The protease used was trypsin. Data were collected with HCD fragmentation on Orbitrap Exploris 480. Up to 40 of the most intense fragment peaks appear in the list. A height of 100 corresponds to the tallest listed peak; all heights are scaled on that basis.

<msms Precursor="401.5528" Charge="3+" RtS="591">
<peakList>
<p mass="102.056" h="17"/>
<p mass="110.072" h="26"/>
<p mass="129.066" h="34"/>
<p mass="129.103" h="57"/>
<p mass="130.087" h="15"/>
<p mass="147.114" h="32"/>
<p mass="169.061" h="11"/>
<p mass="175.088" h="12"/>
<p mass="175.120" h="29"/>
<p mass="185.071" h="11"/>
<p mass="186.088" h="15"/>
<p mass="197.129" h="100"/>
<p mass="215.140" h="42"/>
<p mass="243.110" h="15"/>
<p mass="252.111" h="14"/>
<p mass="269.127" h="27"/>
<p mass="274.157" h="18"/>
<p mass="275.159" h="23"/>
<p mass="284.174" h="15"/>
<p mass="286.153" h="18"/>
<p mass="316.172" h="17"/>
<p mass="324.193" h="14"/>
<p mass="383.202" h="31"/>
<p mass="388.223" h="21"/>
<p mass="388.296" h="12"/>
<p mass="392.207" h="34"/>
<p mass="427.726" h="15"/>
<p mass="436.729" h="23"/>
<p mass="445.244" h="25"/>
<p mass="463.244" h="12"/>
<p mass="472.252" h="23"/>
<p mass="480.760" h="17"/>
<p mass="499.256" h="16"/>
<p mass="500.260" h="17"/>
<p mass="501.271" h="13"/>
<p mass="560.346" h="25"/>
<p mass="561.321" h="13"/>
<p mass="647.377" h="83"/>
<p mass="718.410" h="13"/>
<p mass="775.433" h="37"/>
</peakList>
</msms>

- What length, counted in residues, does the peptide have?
  The peptide is 12 residues long.

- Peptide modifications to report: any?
  None to report.

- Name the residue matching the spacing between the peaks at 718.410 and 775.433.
  The spacing comes out at 57.023. That corresponds to glycine (G), residue mass 57.021.

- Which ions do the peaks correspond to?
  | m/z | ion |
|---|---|
| 102.06 | a1 |
| 129.07 | internal-GA |
| 129.10 | y1-H2O |
| 130.09 | y1-NH3 |
| 147.11 | y1 |
| 186.09 | internal-AN |
| 215.14 | a2 |
| 243.11 | internal-ANG |
| 324.19 | y6++ |
| 388.22 | y8++ |
| 388.30 | y3 |
| 436.73 | y9-NH3++ |
| 445.24 | y9++ |
| 472.25 | y10-NH3++ |
| 480.76 | y10++ |
| 560.35 | y5 |
| 647.38 | y6 |
| 718.41 | y7 |
| 775.43 | y8 |

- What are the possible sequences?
  EIANGASGDKLK
Estimated probability: 0.99

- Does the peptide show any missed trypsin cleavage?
  1, after K10.

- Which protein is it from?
  Chemotaxis protein (C3Y92_15875, A0A4P6HT67, Solidesulfovibrio carbinolicus), residues 169 to 180.

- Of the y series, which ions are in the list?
  y1, y3, y5, y6, y7, y8, y9 and y10.